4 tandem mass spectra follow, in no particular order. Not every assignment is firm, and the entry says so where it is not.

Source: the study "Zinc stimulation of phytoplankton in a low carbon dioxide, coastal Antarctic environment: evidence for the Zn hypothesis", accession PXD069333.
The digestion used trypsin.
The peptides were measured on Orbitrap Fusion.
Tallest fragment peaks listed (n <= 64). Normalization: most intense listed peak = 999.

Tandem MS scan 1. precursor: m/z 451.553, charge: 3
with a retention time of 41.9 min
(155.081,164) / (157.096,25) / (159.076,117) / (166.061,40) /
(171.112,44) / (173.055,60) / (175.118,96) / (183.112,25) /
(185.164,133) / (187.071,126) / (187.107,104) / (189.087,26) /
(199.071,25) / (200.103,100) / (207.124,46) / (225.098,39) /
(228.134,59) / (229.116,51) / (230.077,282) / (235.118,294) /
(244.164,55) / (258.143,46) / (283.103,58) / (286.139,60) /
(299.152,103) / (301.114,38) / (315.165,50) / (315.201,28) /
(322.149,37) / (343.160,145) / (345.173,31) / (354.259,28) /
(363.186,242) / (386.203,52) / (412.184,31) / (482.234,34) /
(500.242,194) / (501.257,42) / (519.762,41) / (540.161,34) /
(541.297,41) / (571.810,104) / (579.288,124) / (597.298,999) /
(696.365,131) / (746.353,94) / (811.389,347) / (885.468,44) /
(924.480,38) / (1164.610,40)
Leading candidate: GAADGGLDVPHSEK
Chance of being right: 0.75
Other possibilities: another sequence or form (confidence 0.25)
Ion assignments:
597.298,y5
811.389,y7
235.118,int(PH)
230.077,int(DGG)
363.186,y3
500.242,y4
343.160,int(DGGL)
696.365,y6
187.071,int(AD)
579.288,y5-H2O
159.076,int(AD-CO)
299.152,y5++
200.103,b3
173.055,int(DG)
286.139,int(GLD)
228.134,int(GGL)
229.116,int(LD)
258.143,y2-H2O
207.124,int(PH-CO)
171.112,int(GL)
519.762,y10++
225.098,int(HS)
301.114,int(ADGG)
924.480,y8
322.149,int(PHS)
482.234,y4-H2O
345.173,y3-H2O

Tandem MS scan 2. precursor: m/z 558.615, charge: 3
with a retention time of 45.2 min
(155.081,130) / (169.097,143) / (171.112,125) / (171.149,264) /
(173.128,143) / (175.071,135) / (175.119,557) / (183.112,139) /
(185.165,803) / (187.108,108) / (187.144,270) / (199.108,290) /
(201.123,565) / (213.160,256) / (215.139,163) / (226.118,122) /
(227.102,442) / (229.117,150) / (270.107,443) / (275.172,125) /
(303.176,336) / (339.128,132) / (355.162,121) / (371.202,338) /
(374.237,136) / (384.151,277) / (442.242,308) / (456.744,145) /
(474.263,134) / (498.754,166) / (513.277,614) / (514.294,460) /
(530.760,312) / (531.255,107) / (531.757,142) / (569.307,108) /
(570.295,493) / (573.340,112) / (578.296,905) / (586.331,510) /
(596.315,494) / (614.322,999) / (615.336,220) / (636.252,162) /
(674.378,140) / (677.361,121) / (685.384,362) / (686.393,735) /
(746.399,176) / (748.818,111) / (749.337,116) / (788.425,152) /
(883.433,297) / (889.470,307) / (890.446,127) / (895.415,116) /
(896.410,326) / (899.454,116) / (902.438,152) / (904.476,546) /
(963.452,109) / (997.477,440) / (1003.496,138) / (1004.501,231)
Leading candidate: RVDAATPGDNVGM[+15.9949]NIK
Chance of being right: 0.75
Other possibilities: another sequence or form (confidence 0.25)
Ion assignments:
614.322,b6
578.296,y5
513.277,b5
586.331,a6
596.315,b6-H2O
514.294,y5-CH4SO
270.107,int(PGD)
997.477,b10
371.202,b3
530.760,y10++
442.242,b4
883.433,b9
384.151,int(PGDN)
498.754,y10-CH4SO++
374.237,y3
677.361,y6
899.454,y9-CH4SO
963.452,y9

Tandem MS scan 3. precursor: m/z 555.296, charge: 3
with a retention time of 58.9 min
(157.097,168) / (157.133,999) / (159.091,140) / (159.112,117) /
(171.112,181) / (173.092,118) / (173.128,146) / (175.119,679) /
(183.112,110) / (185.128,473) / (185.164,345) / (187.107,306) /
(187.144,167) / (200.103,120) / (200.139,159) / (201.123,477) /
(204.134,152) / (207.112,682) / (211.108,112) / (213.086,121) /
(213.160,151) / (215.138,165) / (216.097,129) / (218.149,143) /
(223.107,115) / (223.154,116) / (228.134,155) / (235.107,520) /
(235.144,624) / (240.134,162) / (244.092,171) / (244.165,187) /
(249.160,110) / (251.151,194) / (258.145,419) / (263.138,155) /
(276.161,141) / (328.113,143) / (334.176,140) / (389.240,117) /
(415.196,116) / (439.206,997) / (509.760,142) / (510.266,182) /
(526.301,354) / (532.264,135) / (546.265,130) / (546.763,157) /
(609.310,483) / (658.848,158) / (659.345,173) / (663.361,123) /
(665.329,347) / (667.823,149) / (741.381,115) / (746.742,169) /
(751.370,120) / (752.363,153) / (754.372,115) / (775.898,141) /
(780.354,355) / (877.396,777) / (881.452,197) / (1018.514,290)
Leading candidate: LAYVAQHAFHHLEK
Chance of being right: 0.50
Other possibilities: IAYVAQHAFHHLEK (confidence 0.50)
I/L variants: identical fragment masses.
Ion assignments (first sequence):
157.133,a2
609.310,y10++
185.128,b2
258.145,y2-H2O
526.301,y4
1018.514,y8
881.452,y7
510.266,y8++ iso1
659.345,y11++ iso1
658.848,y11++
509.760,y8++
775.898,y13++
334.176,int(AYV)
663.361,y5
389.240,y3

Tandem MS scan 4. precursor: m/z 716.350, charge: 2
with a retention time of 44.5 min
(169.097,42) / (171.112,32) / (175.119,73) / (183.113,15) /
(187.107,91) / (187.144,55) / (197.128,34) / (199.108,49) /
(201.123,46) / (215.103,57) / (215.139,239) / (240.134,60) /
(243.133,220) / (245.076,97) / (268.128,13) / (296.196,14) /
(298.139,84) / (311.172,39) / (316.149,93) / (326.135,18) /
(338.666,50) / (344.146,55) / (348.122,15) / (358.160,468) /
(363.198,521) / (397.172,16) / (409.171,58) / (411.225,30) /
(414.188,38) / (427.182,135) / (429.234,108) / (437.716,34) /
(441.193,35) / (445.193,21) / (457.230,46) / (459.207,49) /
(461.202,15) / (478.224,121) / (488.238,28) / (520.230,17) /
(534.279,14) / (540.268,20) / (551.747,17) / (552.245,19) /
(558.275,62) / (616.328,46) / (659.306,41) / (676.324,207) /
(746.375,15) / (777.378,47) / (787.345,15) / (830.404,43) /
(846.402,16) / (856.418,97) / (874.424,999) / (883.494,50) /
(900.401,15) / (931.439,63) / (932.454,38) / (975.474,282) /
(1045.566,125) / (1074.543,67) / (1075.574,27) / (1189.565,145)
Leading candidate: IEDVTPTPTDSTR
Chance of being right: 0.75
Other possibilities: another sequence or form (confidence 0.25)
Ion assignments:
874.424,y8
363.198,y3
358.160,b3
975.474,y9
215.139,a2
243.133,b2
676.324,y6
1189.565,y11
478.224,y4
429.234,a4
245.076,int(ED)
856.418,y8-H2O
316.149,int(DVT)
187.107,int(DV-CO)
298.139,int(DVT-H2O)
175.119,y1
1074.543,y10
558.275,b5
215.103,int(DV)
344.146,int(EDV)
338.666,y6++
199.108,int(TP)
777.378,y7
457.230,b4
201.123,int(VT)
437.716,y8++
171.112,int(TP-CO)
488.238,y9++
445.193,int(EDVT)
540.268,b5-H2O
326.135,int(EDV-H2O)
183.113,int(VT-H2O)
461.202,y4-NH3